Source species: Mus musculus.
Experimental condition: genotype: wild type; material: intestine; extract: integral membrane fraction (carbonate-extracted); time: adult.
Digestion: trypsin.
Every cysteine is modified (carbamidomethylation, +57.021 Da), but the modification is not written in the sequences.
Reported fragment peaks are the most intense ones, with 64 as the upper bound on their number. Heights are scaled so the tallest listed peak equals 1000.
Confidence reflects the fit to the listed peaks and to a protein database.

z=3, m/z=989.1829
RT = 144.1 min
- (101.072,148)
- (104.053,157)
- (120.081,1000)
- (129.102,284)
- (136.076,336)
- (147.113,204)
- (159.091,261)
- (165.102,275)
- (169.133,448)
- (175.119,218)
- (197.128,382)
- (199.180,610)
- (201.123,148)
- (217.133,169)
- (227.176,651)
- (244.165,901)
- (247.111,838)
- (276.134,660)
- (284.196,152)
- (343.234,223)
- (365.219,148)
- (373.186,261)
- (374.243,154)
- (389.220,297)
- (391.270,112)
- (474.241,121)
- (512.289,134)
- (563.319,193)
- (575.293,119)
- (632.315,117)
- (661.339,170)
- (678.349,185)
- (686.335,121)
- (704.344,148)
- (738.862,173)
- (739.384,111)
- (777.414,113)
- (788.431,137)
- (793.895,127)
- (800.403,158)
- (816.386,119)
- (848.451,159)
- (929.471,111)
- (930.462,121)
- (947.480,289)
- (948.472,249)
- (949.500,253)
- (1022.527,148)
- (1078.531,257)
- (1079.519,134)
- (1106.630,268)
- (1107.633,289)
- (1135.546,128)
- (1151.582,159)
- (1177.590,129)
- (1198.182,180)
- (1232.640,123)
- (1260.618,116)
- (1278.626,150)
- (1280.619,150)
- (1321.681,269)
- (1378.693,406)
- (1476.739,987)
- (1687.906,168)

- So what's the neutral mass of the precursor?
  First m/z − 1.00728, then × 3: 2964.527 Da.

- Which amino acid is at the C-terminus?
  K, lysine.

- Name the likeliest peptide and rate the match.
  QFLWGPAFMVTPVIGPFQTAVN[Deamidated]GYVPK (secure)

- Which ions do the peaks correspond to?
  147.113: y1
244.165: y2
343.234: y3
563.319: y5
678.349: y6
777.414: y7
848.451: y8
949.500: y9
1321.681: y12
661.339: y12++
1378.693: y13
1687.906: y16
276.134: b2
389.220: b3
575.293: b4
632.315: b5
800.403: b7
947.480: b8
1078.531: b9
1177.590: b10
1278.626: b11
129.102: y1-H2O
929.471: b8-H2O
930.462: b8-NH3
1260.618: b11-H2O
101.072: a1
169.133: internal PV-CO
197.128: internal PV
201.123: internal VT
373.186: internal PFQ
104.053: immonium M
120.081: immonium F
136.076: immonium Y
159.091: immonium W

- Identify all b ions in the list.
  b2, b3, b4, b5, b7, b8, b9, b10 and b11.

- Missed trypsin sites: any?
  None.

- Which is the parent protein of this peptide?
  Sucrase-isomaltase, intestinal (Sis, F8VQM5), residues 1618 to 1644.

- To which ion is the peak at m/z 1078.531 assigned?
  The signal at m/z 1078.531 is annotated b9: the first 9 residues (QFLWGPAFM), charge 1+.